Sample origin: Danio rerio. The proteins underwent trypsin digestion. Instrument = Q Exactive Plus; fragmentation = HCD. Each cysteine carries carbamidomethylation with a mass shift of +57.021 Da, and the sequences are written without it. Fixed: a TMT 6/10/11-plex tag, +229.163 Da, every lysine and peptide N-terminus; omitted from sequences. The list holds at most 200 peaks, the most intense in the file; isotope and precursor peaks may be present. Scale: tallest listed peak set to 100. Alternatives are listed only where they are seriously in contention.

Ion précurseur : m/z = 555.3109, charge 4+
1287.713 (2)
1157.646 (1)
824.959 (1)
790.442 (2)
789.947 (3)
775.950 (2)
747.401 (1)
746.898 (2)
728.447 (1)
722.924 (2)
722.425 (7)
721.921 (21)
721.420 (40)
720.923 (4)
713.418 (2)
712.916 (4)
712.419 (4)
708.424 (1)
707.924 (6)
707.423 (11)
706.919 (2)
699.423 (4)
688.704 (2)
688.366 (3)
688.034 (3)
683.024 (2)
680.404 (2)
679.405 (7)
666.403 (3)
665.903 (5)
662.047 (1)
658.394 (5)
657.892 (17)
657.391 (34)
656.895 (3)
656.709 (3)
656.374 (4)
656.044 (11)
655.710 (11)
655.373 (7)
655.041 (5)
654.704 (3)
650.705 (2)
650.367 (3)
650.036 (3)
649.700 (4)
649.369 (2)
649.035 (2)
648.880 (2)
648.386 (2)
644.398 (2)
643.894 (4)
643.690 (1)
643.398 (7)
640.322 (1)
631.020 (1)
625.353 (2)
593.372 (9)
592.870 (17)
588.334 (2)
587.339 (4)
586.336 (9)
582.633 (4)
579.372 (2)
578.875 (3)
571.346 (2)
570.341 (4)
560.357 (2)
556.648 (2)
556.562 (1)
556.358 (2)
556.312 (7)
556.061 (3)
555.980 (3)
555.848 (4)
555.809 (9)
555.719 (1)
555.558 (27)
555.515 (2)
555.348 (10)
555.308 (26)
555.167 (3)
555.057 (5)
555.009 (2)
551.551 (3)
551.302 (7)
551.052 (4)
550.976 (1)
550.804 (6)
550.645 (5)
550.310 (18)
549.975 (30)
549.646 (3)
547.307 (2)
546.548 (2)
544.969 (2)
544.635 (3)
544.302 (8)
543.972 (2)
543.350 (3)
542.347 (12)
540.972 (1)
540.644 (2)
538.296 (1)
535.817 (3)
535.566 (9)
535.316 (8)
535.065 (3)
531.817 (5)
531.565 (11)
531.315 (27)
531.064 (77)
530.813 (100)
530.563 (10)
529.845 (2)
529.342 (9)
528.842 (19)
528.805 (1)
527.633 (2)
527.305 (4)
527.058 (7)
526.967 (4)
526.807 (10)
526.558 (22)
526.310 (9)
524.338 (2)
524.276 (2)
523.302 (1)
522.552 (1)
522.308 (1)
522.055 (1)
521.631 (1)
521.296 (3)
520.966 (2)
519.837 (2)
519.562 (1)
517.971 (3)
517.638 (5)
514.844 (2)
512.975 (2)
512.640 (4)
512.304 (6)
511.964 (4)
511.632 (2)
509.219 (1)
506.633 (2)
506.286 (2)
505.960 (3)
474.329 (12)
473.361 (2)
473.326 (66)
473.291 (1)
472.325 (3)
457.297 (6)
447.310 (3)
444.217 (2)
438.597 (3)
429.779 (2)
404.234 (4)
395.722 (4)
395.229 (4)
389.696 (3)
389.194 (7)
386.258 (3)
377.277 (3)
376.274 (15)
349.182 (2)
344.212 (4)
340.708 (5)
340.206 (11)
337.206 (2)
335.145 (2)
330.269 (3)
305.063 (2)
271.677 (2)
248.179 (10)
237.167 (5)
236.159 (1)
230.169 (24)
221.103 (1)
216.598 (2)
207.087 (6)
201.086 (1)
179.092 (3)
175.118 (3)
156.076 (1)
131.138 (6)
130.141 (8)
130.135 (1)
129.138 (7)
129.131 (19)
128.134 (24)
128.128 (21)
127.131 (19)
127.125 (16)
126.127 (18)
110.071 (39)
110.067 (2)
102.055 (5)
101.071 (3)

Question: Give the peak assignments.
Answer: 376.27 -> y1 +K; 473.33 -> y2 +P; 237.17 -> y2^2; 640.32 -> y3 +S[Phospho]; 389.19 -> y4^2 +H; 344.21 -> b1 +N; 457.30 -> b2 +L; 586.34 -> b3 +E; 699.42 -> b4 +L; 528.84 -> b5^2 +K; 592.87 -> b6^2 +Q; 657.39 -> b7^2 +E; 721.42 -> b8^2 +Q; 789.95 -> b9^2 +H; 526.97 -> b9^3; 582.63 -> b10^3 +S[Phospho]; 542.35 -> y3-H3PO4; 271.68 -> y3-H3PO4^2; 679.41 -> y4-H3PO4; 340.21 -> y4-H3PO4^2; 404.23 -> y5-H3PO4^2; 444.22 -> y5-H2O^2; 519.84 -> b5-H2O^2; 648.39 -> b7-H2O^2; 648.88 -> b7-NH3^2; 712.42 -> b8-H2O^2; 530.81 -> parent-H3PO4^4; 550.80 -> parent-H2O^4; 551.05 -> parent-NH3^4; 555.31 -> parent^4; 305.06 -> int HS[Phospho]; 728.45 -> int ELKQ; 101.07 -> imm Q; 102.06 -> imm E; 110.07 -> imm H; 230.17 -> intact tag; 126.13 -> reporter ion; 127.13 -> reporter ion; 127.13 -> reporter ion; 128.13 -> reporter ion; 128.13 -> reporter ion; 129.13 -> reporter ion; 129.14 -> reporter ion; 130.14 -> reporter ion; 130.14 -> reporter ion; 131.14 -> reporter ion; 340.71 -> y4-H3PO4^2 M+1; 377.28 -> y1 M+1; 389.70 -> y4^2 M+1; 474.33 -> y2 M+1; 527.31 -> b9^3 M+1; 529.34 -> b5^2 M+1; 529.85 -> b5^2 M+2; 531.06 -> parent-H3PO4^4 M+1; 531.32 -> parent-H3PO4^4 M+2; 531.57 -> parent-H3PO4^4 M+3; 543.35 -> y3-H3PO4 M+1; 551.30 -> parent-NH3^4 M+1; 551.55 -> parent-NH3^4 M+2; 555.56 -> parent^4 M+1; 555.81 -> parent^4 M+2; 556.06 -> parent^4 M+3; 587.34 -> b3 M+1; 593.37 -> b6^2 M+1; 657.89 -> b7^2 M+1; 658.39 -> b7^2 M+2; 680.40 -> y4-H3PO4 M+1; 712.92 -> b8-H2O^2 M+1; 713.42 -> b8-H2O^2 M+2; 721.92 -> b8^2 M+1; 722.43 -> b8^2 M+2; 722.92 -> b8^2 M+3; 790.44 -> b9^2 M+1

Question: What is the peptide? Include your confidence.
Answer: {"NLELKQEQHS[Phospho]PK": "99%"}

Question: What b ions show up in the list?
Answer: b1, b2, b3, b4, b5, b6, b7, b8, b9 and b10.

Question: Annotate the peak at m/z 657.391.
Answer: m/z 657.391 is due to b7^2, that is, the first 7 residues (NLELKQE), charge 2+.

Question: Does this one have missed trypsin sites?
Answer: 1 altogether: after K5.

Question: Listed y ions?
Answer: y1, y2, y3 and y4.